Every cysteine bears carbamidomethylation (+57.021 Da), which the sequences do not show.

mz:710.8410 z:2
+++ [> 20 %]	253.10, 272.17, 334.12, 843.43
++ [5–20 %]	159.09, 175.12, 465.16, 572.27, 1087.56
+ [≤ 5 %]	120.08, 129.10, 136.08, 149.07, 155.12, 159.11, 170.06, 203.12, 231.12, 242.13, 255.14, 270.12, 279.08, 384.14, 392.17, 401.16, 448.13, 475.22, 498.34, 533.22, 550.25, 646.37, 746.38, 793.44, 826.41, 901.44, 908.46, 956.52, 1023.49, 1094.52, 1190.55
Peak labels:
175.12	y(1) +R
272.17	y(2) +P
746.38	y(6)
843.43	y(7) +P
956.52	y(8) +I
1087.56	y(9) +M
334.12	b(2) +WM[Oxidation]
465.16	b(3) +M
255.14	y(2)-NH3
826.41	y(7)-NH3
270.12	b(2)-CH4SO
401.16	b(3)-CH4SO
279.08	int. M[Oxidation]M
392.17	int. M[Oxidation]MI
475.22	int. PYVD
572.27	int. PPYVD
136.08	immonium Y
159.09	immonium W
Match: WM[Oxidation]MIPPYVDPR - high
Molecular formula: C66H97N15O16S2 | Theoretical neutral mass: 1419.6679 Da | Precursor mass error: -0.3 ppm | Explained intensity: 77% | Cleavages seen: 6 of 10 | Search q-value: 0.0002 | Measured neutral mass: 1419.667 Da

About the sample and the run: Species in the dataset: Homo sapiens and Mus musculus. Affinity-purified LRRC8A/C volume-regulated anion channel complexes from HEK293 cells (endogenous or overexpressed) were analysed by targeted mass spectrometry. Heavy-labelled reference peptides were used to determine the absolute ratio of LRRC8A to LRRC8C subunits. The proteins had been digested by trypsin. Data acquired on Orbitrap Exploris 480.